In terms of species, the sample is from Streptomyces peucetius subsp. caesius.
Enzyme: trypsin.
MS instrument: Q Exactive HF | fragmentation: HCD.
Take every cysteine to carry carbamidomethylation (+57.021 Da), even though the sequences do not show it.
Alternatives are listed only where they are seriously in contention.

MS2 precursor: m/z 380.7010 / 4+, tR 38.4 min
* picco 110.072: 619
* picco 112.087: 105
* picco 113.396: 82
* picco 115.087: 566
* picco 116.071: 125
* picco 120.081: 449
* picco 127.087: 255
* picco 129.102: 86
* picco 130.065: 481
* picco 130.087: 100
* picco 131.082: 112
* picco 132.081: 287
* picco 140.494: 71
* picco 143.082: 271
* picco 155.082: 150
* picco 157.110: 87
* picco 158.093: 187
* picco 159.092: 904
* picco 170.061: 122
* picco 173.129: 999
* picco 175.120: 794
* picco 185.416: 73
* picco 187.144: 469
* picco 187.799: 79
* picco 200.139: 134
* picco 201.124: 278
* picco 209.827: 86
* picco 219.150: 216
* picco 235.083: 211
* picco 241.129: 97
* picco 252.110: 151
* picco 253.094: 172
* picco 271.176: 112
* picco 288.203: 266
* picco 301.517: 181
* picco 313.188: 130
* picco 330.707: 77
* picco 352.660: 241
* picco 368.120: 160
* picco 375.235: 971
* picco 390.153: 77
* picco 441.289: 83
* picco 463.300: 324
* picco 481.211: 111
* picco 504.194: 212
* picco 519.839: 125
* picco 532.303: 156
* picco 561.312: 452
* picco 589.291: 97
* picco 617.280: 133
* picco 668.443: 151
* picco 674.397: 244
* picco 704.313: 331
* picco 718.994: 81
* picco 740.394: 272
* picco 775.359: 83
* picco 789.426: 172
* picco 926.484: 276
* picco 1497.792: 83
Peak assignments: 175.12 y1 | 288.20 y2 | 375.24 y3 | 561.31 y4 | 674.40 y5 | 789.43 y6 | 926.48 y7 | 589.29 y9^2 | 143.08 b2 | 157.11 y1-H2O | 158.09 y1-NH3 | 271.18 y2-NH3 | 115.09 a2 | 173.13 internal SL-CO | 201.12 internal SL | 252.11 internal NH | 253.09 internal HD | 390.15 internal HHD | 504.19 internal NHHD | 110.07 imm. H | 112.09 imm. R-NH3 | 159.09 imm. W
Top candidate: AASLNHHDLWSLR, probability 0.99
Mods: none
Molecular formula: C67H102N22O19
Precursor mass error: +3.8 ppm
Bonds covered: 9 of 12
Source protein: Zinc-binding dehydrogenase (OGH68_24640, A0ABY6IEG9)
Observed mass: 1518.775 Da